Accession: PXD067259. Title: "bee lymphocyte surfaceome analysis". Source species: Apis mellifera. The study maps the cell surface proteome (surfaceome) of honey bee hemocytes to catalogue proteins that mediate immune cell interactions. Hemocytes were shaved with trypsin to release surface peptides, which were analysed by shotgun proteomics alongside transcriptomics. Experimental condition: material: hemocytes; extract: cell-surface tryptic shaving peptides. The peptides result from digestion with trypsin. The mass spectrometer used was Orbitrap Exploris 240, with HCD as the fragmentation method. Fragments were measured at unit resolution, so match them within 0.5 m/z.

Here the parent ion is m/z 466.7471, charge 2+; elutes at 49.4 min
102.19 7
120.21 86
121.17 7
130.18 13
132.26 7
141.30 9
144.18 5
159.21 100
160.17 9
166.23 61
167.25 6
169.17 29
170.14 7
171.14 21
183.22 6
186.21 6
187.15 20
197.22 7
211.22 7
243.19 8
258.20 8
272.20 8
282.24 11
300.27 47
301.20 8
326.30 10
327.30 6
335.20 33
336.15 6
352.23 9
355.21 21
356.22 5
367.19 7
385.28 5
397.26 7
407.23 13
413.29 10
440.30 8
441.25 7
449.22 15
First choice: LGELPAWF
Assignment confidence: 98%
Formula: C47H65N9O11; Share of listed intensity explained: 54%; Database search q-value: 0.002; From protein: ATP synthase subunit f, mitochondrial (409930, A0A7M7TF03); Termini: one end was not made by the enzyme; Order not shown by the fragments: L1-G2, P5-A6
Peak assignments:
102.19 7 ?
120.21 86 immonium F
121.17 7 ?
130.18 13 ?
132.26 7 ?
141.30 9 ?
144.18 5 ?
159.21 100 immonium W
160.17 9 ?
166.23 61 y1
167.25 6 ?
169.17 29 ?
170.14 7 ?
171.14 21 b2
183.22 6 ?
186.21 6 ?
187.15 20 ?
197.22 7 ?
211.22 7 ?
243.19 8 ?
258.20 8 ?
272.20 8 a3
282.24 11 b3-H2O
300.27 47 b3
301.20 8 ?
326.30 10 ?
327.30 6 ?
335.20 33 ?
336.15 6 ?
352.23 9 y2
355.21 21 ?
356.22 5 ?
367.19 7 ?
385.28 5 a4
397.26 7 ?
407.23 13 ?
413.29 10 b4
440.30 8 ?
441.25 7 ?
449.22 15 ?